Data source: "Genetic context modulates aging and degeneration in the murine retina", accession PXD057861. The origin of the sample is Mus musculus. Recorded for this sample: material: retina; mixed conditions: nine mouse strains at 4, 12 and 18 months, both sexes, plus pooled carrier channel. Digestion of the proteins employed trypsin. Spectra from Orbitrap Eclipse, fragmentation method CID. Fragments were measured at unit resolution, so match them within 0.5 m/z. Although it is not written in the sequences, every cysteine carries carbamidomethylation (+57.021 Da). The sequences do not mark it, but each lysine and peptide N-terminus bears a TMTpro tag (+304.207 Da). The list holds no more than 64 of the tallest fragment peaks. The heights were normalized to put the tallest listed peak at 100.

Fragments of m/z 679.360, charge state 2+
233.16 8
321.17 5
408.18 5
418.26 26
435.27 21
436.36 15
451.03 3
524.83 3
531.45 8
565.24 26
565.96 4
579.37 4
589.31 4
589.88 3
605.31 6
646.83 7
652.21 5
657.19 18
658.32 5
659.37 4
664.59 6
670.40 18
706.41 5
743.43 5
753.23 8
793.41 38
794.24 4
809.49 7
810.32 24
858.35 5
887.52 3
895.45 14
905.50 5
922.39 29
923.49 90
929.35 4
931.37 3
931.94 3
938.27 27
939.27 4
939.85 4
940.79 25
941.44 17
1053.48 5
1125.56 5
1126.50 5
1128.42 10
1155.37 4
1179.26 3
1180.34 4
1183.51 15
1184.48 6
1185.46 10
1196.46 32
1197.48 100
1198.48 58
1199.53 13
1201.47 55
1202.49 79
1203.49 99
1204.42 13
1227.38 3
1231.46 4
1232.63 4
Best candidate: MESTGLPYR
How sure: confident, 99%
Lower-ranked matches: none close
PTMs: only the fixed ones | Elemental formula: C53[13C]7H97N13[15N]2O18S | Monoisotopic mass: 1356.7032 Da | Matched intensity: 33% | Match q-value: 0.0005 | Precursor neutral mass: 1356.705 Da
Fragment annotation:
233.16 8 ?
321.17 5 y2-NH3
408.18 5 a1
418.26 26 y3-NH3
435.27 21 y3
436.36 15 ?
451.03 3 ?
524.83 3 ?
531.45 8 ?
565.24 26 b2
565.96 4 ?
579.37 4 ?
589.31 4 ?
589.88 3 ?
605.31 6 y5
646.83 7 ?
652.21 5 b3
657.19 18 ?
658.32 5 ?
659.37 4 ?
664.59 6 ?
670.40 18 precursor-H2O²⁺
706.41 5 y6
743.43 5 ?
753.23 8 b4
793.41 38 y7
794.24 4 y7+i
809.49 7 ?
810.32 24 b5
858.35 5 ?
887.52 3 ?
895.45 14 a6
905.50 5 ?
922.39 29 y8
923.49 90 b6
929.35 4 ?
931.37 3 ?
931.94 3 ?
938.27 27 ?
939.27 4 ?
939.85 4 ?
940.79 25 ?
941.44 17 ?
1053.48 5 ?
1125.56 5 ?
1126.50 5 ?
1128.42 10 ?
1155.37 4 ?
1179.26 3 ?
1180.34 4 ?
1183.51 15 b8
1184.48 6 b8+i
1185.46 10 ?
1196.46 32 ?
1197.48 100 ?
1198.48 58 ?
1199.53 13 ?
1201.47 55 ?
1202.49 79 ?
1203.49 99 ?
1204.42 13 ?
1227.38 3 ?
1231.46 4 ?
1232.63 4 ?